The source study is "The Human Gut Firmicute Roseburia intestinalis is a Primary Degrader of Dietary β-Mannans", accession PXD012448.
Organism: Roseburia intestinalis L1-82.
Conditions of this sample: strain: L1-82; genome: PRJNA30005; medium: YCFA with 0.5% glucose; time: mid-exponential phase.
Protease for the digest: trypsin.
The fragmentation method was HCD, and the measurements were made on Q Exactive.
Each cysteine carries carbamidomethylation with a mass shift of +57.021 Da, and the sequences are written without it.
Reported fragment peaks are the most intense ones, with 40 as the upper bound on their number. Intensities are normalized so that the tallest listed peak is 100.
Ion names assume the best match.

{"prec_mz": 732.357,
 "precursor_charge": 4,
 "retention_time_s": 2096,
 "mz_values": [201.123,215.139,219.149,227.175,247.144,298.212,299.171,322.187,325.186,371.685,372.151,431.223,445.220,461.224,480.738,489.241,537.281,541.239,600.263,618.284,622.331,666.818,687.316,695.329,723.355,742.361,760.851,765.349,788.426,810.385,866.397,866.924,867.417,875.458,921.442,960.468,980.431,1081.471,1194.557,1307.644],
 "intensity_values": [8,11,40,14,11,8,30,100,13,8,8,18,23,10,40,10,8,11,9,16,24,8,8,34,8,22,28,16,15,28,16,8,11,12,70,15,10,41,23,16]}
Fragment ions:
m/z 219.149: a_2+
m/z 227.175: int(LI)
m/z 247.144: b_2+
m/z 322.187: y_2+
m/z 371.685: b_6++
m/z 445.220: b_7++
m/z 461.224: y_8++
m/z 480.738: b_8++
m/z 537.281: b_9++
m/z 541.239: y_9++
m/z 600.263: int(PSDKGD)
m/z 622.331: y_5+
m/z 666.818: b_12++
m/z 695.329: b_13++
m/z 742.361: b_6+
m/z 760.851: b_14++
m/z 810.385: b_15++
m/z 866.924: b_16++
m/z 921.442: y_8+
m/z 960.468: b_8+
m/z 1081.471: y_9+
m/z 1194.557: y_10+
m/z 1307.644: y_11+
Match: FVSDRHFAIGSDGMVLICPSDKGDFR, 99%
Explained intensity: 73% | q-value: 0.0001
Looks chimeric with: EAGIQTDIVENGTTFEENAR (3+, m/z 732.02): y_4+ 489.241, y_5+ 618.284, y_6+ 765.349, y_7+ 866.397